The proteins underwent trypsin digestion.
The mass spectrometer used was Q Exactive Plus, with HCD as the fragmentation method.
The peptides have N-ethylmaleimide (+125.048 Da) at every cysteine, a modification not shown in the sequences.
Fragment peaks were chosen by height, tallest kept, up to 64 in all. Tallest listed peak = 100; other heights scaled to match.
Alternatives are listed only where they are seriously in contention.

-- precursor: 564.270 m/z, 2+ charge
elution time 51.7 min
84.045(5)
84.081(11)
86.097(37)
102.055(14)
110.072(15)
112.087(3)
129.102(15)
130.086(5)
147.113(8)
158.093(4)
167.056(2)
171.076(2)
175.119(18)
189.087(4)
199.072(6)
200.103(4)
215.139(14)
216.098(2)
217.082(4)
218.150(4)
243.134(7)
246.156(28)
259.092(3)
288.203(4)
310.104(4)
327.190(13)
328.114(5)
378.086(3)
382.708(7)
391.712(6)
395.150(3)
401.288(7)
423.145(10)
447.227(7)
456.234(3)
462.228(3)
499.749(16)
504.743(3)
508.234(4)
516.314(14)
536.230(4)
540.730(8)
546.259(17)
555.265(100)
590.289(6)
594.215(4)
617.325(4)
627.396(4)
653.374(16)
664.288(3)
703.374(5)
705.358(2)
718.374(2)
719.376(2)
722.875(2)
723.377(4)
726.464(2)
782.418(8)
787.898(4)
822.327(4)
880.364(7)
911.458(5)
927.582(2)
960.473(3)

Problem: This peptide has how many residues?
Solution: It has 9 residues.

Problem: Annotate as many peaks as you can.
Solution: {"175.119": "y1", "288.203": "y2", "401.288": "y3", "516.314": "y4", "653.374": "y5", "327.190": "y5^2+", "782.418": "y6", "391.712": "y6^2+", "911.458": "y7", "456.234": "y7^2+", "499.749": "y8^2+", "217.082": "b2", "158.093": "y1-NH3", "382.708": "y6-H2O^2+", "447.227": "y7-H2O^2+", "199.072": "b2-H2O", "328.114": "b3-H2O", "594.215": "b5-H2O", "822.327": "b7-H2O", "102.055": "a1", "189.087": "a2", "555.265": "prec-H2O^2+", "259.092": "internal EE", "84.045": "imm(E-H2O)", "86.097": "imm(L/I)", "110.072": "imm(H)", "112.087": "imm(R-NH3)"}

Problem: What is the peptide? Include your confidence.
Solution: ESEEHDLLR
Confidence in the match: 0.99

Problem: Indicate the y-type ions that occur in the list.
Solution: y1, y2, y3, y4, y5, y6, y7 and y8.

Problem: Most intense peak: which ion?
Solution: At m/z 555.265: prec-H2O^2+, corresponding to the whole peptide after loss of water.

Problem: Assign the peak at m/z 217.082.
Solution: For m/z 217.082, the assignment is b2: the first 2 residues (ES), charge 1+.